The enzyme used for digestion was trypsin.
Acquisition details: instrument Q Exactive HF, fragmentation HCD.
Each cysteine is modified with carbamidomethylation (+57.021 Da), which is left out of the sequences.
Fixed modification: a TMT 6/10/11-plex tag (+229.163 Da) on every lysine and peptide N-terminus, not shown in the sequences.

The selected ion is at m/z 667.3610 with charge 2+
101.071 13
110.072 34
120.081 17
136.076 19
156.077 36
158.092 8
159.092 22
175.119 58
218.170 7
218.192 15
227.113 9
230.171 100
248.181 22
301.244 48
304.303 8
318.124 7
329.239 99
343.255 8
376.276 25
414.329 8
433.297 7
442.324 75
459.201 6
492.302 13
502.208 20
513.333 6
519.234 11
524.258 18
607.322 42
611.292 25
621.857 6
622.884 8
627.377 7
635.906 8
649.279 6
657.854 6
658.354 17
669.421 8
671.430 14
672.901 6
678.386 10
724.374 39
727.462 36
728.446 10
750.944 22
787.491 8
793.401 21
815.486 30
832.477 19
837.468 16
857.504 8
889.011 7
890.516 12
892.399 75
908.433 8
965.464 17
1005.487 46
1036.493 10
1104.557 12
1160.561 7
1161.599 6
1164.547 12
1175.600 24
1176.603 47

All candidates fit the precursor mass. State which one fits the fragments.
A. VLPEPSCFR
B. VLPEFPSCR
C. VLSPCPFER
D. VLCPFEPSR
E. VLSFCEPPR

B, VLPEFPSCR. Series b and y, matched ions: 5 for A, 7 for B, 5 for C, 5 for D and 5 for E.

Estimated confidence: 95%
Marked peaks: y1 at 175.12; y4 at 519.23; y7 at 892.40; y8 at 1005.49; b1 at 329.24; b2 at 442.32; b5 at 815.49; y1-17 at 158.09; y2-17 at 318.12; y4-17 at 502.21; y5-17 at 649.28; a1 at 301.24; a2 at 414.33; a5 at 787.49; prec-18^2 at 658.35; immonium F at 120.08; tag ion at 230.17